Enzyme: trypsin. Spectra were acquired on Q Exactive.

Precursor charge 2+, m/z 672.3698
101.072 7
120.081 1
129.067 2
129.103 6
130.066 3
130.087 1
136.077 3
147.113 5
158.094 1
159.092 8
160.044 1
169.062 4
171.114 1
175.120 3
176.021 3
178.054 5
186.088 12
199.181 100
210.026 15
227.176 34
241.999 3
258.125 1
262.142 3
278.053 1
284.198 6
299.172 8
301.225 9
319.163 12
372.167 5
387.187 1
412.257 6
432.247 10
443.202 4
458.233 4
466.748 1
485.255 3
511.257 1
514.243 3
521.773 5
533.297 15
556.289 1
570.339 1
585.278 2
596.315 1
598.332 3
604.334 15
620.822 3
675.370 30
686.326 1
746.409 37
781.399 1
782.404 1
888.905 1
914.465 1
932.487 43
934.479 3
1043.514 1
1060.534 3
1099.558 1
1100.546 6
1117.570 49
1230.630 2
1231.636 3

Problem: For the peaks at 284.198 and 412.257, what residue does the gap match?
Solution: The spacing comes out at 128.059. That corresponds to glutamine (Q), residue mass 128.059.

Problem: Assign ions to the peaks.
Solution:
147.113	y_1+ +K
262.142	y_2+ +D
319.163	y_3+ +G
432.247	y_4+ +L
533.297	y_5+ +T
604.334	y_6+ +A
675.370	y_7+ +A
746.409	y_8+ +A
932.487	y_9+ +W
466.748	y_9++
1117.570	y_11+ +GQ
227.176	b_2+ +LI
284.198	b_3+ +G
412.257	b_4+ +Q
598.332	b_5+ +W
129.103	y_1-H2O+
130.087	y_1-NH3+
458.233	y_9-NH3++
1043.514	y_10-NH3+
521.773	y_10-H2O++
1099.558	y_11-H2O+
1100.546	y_11-NH3+
199.181	a_2+
570.339	a_5+
158.094	int. GQ-CO
171.114	int. IG
186.088	int. GQ
258.125	int. WA
299.172	int. IGQ
372.167	int. GQW
387.187	int. TLGD
443.202	int. GQWA
485.255	int. IGQW
101.072	Imm-Q
159.092	Imm-W

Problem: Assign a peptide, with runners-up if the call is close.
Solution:
1) LIGQWAAATLGDK, probability 99%

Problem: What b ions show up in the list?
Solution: b2, b3, b4 and b5.

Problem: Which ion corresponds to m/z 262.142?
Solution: m/z 262.142 is assigned as y_2+, that is, the last 2 residues (DK), charge 1+.

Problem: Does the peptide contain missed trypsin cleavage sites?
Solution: The peptide contains none.